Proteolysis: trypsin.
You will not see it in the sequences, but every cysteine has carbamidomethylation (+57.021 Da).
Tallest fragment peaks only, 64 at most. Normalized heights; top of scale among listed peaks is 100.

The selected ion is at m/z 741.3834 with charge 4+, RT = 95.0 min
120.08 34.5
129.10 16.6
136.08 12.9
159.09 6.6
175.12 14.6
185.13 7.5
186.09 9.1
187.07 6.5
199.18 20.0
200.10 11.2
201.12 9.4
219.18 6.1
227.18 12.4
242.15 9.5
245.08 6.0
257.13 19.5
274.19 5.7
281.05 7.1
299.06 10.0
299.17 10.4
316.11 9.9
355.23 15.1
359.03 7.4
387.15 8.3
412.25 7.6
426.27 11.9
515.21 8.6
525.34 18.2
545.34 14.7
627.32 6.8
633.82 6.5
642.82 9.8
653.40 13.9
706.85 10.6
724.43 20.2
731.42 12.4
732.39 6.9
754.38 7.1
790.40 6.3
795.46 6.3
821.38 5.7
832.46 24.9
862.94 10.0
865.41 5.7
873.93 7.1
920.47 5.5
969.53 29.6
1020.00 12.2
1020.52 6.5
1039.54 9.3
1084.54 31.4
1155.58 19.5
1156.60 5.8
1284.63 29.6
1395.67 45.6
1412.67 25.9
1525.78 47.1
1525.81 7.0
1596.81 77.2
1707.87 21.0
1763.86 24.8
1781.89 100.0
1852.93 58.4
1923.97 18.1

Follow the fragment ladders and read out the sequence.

Precursor: m/z 741.3834; charge: 4+; neutral mass: 2961.504 Da.

Beginning at water plus a proton (19.018), read the y ions from the C-terminus:
y1 175.12: +156.10 = R
y2 274.19: +99.07 = V
y(n) 545.34: +271.15 = an unresolved gap
y(n) 731.42: +186.08 = W
y(n) 832.46: +101.04 = T
y(n) 969.53: +137.07 = H
y(n) 1084.54: +115.01 = D
y(n) 1155.58: +71.04 = A
y(n) 1284.63: +129.05 = possibly E
y(n) 1412.67: +128.04 = Q
y(n) 1596.81: +184.14 = tentatively A + L/I, order unknown
y(n) 1781.89: +185.08 = tentatively A + N, or G + Q, order unknown
y(n) 1852.93: +71.04 = A
y(n) 1923.97: +71.04 = A
Step from the final y ion to the whole peptide (MH+): 1038.54 = an unresolved gap

Stepping through the b ions from the N-terminus, beginning from a proton (1.007):
b2 227.18: +226.17 = possibly L/I + L/I
b3 355.23: +128.05 = Q
b4 426.27: +71.04 = A
b5 525.34: +99.07 = V
b6 653.40: +128.06 = Q
b7 724.43: +71.03 = A
b(n) 1039.54: +315.11 = tentatively E + W, order unknown

Reading, N- to C-terminus: [226.17 Da]QAVQA[315.11 Da]AA[185.08 Da][184.14 Da]Q[129.05 Da]ADHTW[271.15 Da]VR (unresolved stretches are given as masses).

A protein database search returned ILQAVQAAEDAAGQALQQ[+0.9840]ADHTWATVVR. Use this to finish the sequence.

226.17: IL, 226.168 by calculation
315.11: AED, 315.107 by calculation
185.08: GQ, 185.080 by calculation
184.14: AL, 184.121 by calculation
129.05: Q[+0.9840], 129.043 by calculation
271.15: ATV, 271.153 by calculation
Calculated mass 2961.494 Da; observed 2961.504 Da.

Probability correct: 0.99
Ion assignments: [(175.12, "y1"), (274.19, "y2"), (545.34, "y5"), (731.42, "y6"), (832.46, "y7"), (969.53, "y8"), (1084.54, "y9"), (1155.58, "y10"), (1284.63, "y11"), (642.82, "y11^2"), (1412.67, "y12"), (706.85, "y12^2"), (1525.78, "y13"), (1596.81, "y14"), (862.94, "y15^2"), (1781.89, "y16"), (1852.93, "y17"), (1923.97, "y18"), (1020.00, "y19^2"), (227.18, "b2"), (355.23, "b3"), (426.27, "b4"), (525.34, "b5"), (653.40, "b6"), (724.43, "b7"), (1039.54, "b10"), (633.82, "y11-H2O^2"), (1395.67, "y12-NH3"), (754.38, "y13-H2O^2"), (790.40, "y14-NH3^2"), (1707.87, "y15-NH3"), (1763.86, "y16-H2O"), (199.18, "a2"), (185.13, "internal AL"), (186.09, "internal GQ"), (187.07, "internal DA"), (200.10, "internal QA"), (201.12, "internal TV"), (242.15, "internal LQ"), (245.08, "internal ED"), (257.13, "internal AGQ"), (299.17, "internal QAV"), (316.11, "internal AED"), (387.15, "internal AAED"), (412.25, "internal LQAV"), (159.09, "immonium W")]